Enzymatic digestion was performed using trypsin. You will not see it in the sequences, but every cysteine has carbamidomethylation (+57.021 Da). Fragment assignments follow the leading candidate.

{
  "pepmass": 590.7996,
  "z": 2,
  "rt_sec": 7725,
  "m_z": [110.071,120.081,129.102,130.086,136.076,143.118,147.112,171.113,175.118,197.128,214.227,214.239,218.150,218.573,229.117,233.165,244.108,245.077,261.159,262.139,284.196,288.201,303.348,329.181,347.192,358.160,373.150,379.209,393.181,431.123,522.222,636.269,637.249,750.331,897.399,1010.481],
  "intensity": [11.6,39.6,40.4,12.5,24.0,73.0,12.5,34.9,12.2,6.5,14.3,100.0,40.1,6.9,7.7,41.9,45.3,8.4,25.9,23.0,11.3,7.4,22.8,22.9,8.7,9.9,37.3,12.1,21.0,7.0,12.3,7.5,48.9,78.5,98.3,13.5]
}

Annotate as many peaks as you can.
y1 +K = 147.112, y2 +D = 262.139, y3 +M = 393.181, y4 +E = 522.222, y5 +D = 637.249, y6 +I = 750.331, y7 +F = 897.399, y8 +I = 1010.481, b2 +GI = 171.113, b3 +I = 284.196, y1-H2O = 129.102, y1-NH3 = 130.086, a2 = 143.118, internal ID = 229.117, internal IF-CO = 233.165, internal DE = 245.077, internal IF = 261.159, internal IDE = 358.160, immonium F = 120.081

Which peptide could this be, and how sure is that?
1) GIIFIDEMDK - very strong

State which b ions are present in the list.
b2 and b3.

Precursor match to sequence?
Using the theoretical m/z of 590.7996, one obtains an error of +0.1 ppm.

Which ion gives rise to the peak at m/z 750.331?
m/z 750.331 is due to y6, that is, the last 6 residues (IDEMDK), charge 1+.